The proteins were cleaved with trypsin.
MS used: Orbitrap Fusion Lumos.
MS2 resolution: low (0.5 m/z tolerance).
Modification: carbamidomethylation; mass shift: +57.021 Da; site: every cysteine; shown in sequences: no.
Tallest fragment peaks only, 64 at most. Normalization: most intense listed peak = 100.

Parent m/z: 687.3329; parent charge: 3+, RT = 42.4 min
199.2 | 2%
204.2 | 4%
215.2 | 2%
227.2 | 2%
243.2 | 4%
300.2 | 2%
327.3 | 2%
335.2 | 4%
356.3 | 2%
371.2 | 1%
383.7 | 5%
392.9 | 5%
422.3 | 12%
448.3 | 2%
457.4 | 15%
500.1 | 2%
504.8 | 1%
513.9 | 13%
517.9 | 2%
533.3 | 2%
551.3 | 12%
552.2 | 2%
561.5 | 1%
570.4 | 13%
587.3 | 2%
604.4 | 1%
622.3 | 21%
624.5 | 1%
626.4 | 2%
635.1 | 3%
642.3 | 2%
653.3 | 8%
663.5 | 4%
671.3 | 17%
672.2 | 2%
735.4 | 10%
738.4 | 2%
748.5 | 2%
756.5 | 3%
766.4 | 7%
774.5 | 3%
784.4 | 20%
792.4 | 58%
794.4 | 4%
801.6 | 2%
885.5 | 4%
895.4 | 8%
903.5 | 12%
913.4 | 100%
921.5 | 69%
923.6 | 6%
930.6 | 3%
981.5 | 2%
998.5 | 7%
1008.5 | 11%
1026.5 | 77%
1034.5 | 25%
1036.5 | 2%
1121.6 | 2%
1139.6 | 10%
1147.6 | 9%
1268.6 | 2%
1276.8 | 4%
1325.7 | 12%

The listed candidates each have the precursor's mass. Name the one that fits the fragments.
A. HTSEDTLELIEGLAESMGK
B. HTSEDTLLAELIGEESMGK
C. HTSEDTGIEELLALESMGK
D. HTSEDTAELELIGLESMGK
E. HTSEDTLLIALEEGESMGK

The answer is A. The number of matched b and y ions is 25 for A, 9 for B, 9 for C, 7 for D and 9 for E.

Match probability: 0.99
Labelled peaks: 204.2 (y2), 335.2 (y3), 392.9 (b7^2), 422.3 (y4), 457.4 (b8^2), 513.9 (b9^2), 517.9 (y10^2), 533.3 (y5-H2O), 551.3 (y5), 570.4 (b10^2 or b5), 622.3 (y6), 635.1 (b11^2), 653.3 (b6-H2O), 663.5 (b12^2), 671.3 (b6), 672.2 (b6 iso1), 735.4 (y7), 756.5 (a7), 766.4 (b7-H2O), 774.5 (y8-H2O), 784.4 (b7), 792.4 (y8), 794.4 (y15-H2O^2), 885.5 (a8), 895.4 (b8-H2O), 913.4 (b8), 921.5 (y9), 1008.5 (b9-H2O), 1026.5 (b9), 1034.5 (y10), 1121.6 (b10-H2O), 1139.6 (b10), 1147.6 (y11), 1268.6 (b11), 1276.8 (y12), 1325.7 (b12)